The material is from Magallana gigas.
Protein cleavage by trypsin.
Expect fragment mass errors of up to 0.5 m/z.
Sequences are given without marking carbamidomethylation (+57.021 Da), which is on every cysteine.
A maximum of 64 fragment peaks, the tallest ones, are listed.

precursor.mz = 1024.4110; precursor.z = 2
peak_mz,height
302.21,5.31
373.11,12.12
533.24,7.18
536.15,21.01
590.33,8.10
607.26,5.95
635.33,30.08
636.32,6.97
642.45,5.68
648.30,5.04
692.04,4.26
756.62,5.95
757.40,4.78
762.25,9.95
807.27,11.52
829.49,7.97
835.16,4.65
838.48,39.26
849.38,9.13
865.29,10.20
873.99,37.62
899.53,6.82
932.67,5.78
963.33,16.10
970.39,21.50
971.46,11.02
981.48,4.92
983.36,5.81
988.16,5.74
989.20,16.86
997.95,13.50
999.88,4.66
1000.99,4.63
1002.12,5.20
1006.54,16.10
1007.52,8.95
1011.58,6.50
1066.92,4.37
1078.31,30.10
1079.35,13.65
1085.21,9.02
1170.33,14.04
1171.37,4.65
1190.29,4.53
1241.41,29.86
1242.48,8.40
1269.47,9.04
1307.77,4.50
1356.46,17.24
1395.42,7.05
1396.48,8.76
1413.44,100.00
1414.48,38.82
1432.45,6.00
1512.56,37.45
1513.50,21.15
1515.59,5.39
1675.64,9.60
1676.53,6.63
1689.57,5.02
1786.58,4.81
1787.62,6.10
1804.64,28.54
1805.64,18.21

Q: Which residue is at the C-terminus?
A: Lysine (K)

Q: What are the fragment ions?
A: y5 at 533.24 | y6 at 648.30 | y7 at 762.25 | y8 at 849.38 | y9 at 963.33 | y10 at 1078.31 | y11 at 1241.41 | y12 at 1356.46 | y13 at 1413.44 | y14 at 1512.56 | y15 at 1675.64 | y15++ at 838.48 | y16++ at 873.99 | b2 at 302.21 | b3 at 373.11 | b4 at 536.15 | b5 at 635.33 | b7 at 807.27 | b8 at 970.39 | b13 at 1515.59 | b15 at 1689.57 | b16 at 1804.64 | y13-H2O at 1395.42 | y13-NH3 at 1396.48 | b11-NH3 at 1269.47 | b16-H2O at 1786.58 | b16-NH3 at 1787.62 | a5 at 607.26 | b5 isotope at 636.32 | b8 isotope at 971.46 | y10 isotope at 1079.35 | y11 isotope at 1242.48 | y13 isotope at 1414.48 | y14 isotope at 1513.50 | y15 isotope at 1676.53 | b16 isotope at 1805.64

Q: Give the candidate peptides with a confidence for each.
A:
* DWAYVGDYDNSNDSSDPK - 99%

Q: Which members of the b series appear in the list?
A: b2, b3, b4, b5, b7, b8, b13, b15 and b16.

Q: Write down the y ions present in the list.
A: y5, y6, y7, y8, y9, y10, y11, y12, y13, y14, y15 and y16.

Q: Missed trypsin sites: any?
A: No, none.

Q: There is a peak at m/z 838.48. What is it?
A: The peak at m/z 838.48 is the ion y15++, which here means the last 15 residues (YVGDYDNSNDSSDPK), charge 2+.